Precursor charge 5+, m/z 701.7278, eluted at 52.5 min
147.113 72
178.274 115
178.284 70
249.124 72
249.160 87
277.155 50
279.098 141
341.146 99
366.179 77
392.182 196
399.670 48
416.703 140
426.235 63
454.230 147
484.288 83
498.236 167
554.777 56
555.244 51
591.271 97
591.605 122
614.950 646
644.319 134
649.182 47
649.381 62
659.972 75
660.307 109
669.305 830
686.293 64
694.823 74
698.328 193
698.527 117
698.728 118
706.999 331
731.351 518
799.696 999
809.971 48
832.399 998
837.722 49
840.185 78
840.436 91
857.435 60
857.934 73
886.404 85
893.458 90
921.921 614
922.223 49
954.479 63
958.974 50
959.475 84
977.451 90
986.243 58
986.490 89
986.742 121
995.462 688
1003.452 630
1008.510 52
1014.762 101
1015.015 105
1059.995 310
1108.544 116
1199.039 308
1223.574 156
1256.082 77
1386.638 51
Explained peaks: 147.113: y1 +K, 484.288: y4 +SHL, 644.319: y5 +C[Carbamidomethyl], 731.351: y6 +S, 366.179: y6(2+), 832.399: y7 +T, 416.703: y7(2+), 995.462: y8 +Y, 498.236: y8(2+), 1108.544: y9 +L, 554.777: y9(2+), 1223.574: y10 +D, 1386.638: y11 +Y, 399.670: b7(2+), 886.404: b16(2+), 591.271: b16(3+), 921.921: b17(2+) +A, 614.950: b17(3+), 1003.452: b18(2+) +Y, 669.305: b18(3+), 1059.995: b19(2+) +L, 706.999: b19(3+), 1199.039: b21(2+) +YD, 799.696: b21(3+), 977.451: y8-18, 698.328: precursor-17(5+), 249.160: int YL-28, 277.155: int YL, 279.098: int YD, 392.182: int LYD, 555.244: int YLYD, 591.605: b16(3+) iso1, 698.527: precursor-17(5+) iso1, 698.728: precursor-17(5+) iso2
Leading candidate: HGMNRSDGSSAERC[Carbamidomethyl]ILAYLYDLYTSC[Carbamidomethyl]SHLK
Certainty: very likely, 90%
Calculated mass: 3503.6020 Da
Precursor error: +0.2 ppm
Bonds covered: 13 of 29
Precursor neutral mass: 3503.603 Da

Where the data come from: Organisms in this study: Homo sapiens and Mus musculus. Sample details: genotype: JMJD5 wild type. Proteins were proteolysed with trypsin. MS instrument: Orbitrap Fusion Lumos | fragmentation: HCD.